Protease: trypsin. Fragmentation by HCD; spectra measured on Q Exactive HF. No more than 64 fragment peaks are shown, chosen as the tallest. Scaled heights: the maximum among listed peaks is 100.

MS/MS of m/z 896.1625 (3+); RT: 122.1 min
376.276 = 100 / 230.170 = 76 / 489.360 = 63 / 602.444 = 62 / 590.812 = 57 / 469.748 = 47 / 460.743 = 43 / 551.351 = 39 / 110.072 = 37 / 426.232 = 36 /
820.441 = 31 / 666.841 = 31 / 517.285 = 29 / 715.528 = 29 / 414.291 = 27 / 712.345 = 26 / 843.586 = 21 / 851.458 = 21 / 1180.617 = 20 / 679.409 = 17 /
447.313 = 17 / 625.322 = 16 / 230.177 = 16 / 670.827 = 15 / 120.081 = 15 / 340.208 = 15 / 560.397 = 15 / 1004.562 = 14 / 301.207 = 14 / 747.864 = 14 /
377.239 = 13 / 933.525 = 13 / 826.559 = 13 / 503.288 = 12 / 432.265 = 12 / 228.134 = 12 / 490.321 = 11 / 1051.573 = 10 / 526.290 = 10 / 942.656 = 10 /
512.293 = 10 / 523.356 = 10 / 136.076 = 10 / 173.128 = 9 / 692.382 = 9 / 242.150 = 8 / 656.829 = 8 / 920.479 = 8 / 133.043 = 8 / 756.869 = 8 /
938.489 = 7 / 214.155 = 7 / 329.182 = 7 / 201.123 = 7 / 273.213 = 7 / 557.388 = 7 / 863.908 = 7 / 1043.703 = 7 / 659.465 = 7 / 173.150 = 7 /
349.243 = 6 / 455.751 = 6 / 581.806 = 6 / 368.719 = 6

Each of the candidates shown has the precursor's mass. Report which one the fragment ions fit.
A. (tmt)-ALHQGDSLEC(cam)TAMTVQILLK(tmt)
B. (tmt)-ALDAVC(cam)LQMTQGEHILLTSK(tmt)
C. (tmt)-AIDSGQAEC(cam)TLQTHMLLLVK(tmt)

Final answer: A, (tmt)-ALHQGDSLEC(cam)TAMTVQILLK(tmt). Matching the b and y ions to the spectrum gives 23 for A, 3 for B and 3 for C.

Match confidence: confident
Interpreted peaks:
y1 376.28
y2 489.36
y3 602.44
y4 715.53
y5 843.59
y6 942.66
y7 1043.70
b1 301.21
b2 414.29
b3 551.35
b4 679.41
b4²⁺ 340.21
b5²⁺ 368.72
b6 851.46
b6²⁺ 426.23
b7 938.49
b7²⁺ 469.75
b8 1051.57
b8²⁺ 526.29
b9 1180.62
b9²⁺ 590.81
b10²⁺ 670.83
b12²⁺ 756.87
y5-NH3 826.56
b7-H2O 920.48
b7-H2O²⁺ 460.74
b8-H2O²⁺ 517.29
b9-H2O²⁺ 581.81
b11-H2O²⁺ 712.35
b12-H2O²⁺ 747.86
b14-H2O²⁺ 863.91
a1 273.21
a3 523.36
internal SL-CO 173.13
internal SL 201.12
internal QI-CO 214.16
internal VQ 228.13
internal QI 242.15
internal TVQ 329.18
imm H 110.07
imm C(cam) 133.04
tag ion 230.17